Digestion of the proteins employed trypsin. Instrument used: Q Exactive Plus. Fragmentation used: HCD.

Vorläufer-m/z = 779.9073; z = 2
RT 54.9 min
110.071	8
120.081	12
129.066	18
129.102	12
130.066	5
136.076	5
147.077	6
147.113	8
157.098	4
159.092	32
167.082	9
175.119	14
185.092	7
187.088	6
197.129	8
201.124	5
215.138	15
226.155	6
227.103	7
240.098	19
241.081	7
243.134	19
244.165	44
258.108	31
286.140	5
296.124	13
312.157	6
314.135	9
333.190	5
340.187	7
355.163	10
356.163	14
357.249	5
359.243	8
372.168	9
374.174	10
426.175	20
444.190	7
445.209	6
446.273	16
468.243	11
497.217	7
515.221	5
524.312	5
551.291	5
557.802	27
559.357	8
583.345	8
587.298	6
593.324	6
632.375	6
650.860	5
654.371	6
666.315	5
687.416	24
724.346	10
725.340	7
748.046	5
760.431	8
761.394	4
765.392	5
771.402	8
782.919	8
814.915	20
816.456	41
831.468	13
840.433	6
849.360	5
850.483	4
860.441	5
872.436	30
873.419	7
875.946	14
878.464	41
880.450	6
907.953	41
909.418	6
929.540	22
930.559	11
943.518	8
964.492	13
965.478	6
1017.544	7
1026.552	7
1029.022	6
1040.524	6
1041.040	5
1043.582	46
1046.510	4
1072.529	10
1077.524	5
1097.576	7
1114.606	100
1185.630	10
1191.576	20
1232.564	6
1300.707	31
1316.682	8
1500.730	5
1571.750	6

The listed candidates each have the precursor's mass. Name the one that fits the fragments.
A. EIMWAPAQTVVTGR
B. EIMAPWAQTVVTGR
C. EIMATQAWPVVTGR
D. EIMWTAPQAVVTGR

Candidate B. The b and y ions that match come to 10 for A, 14 for B, 10 for C and 7 for D.

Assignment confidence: 99%
Marked peaks: {"y1": 175.119, "y3": 333.190, "y6": 632.375, "y7": 760.431, "y8": 831.468, "y9": 1017.544, "y10": 1114.606, "y10++": 557.802, "y11": 1185.630, "y11++": 593.324, "y12": 1316.682, "b2": 243.134, "b3": 374.174, "b4": 445.209, "y10-NH3": 1097.576, "b3-H2O": 356.163, "b8-H2O": 909.418, "a2": 215.138, "parent-NH3++": 771.402, "W immonium": 159.092}
Likely interfering peptide: EQWANLEQLSAIR, 2+, precursor 779.40. Ions: b2 258.108, y3 359.243, b3 444.190, y4 446.273, b4 515.221, y5 559.357, y6 687.416, y7 816.456, y8 929.540, y9 1043.582, y11 1300.707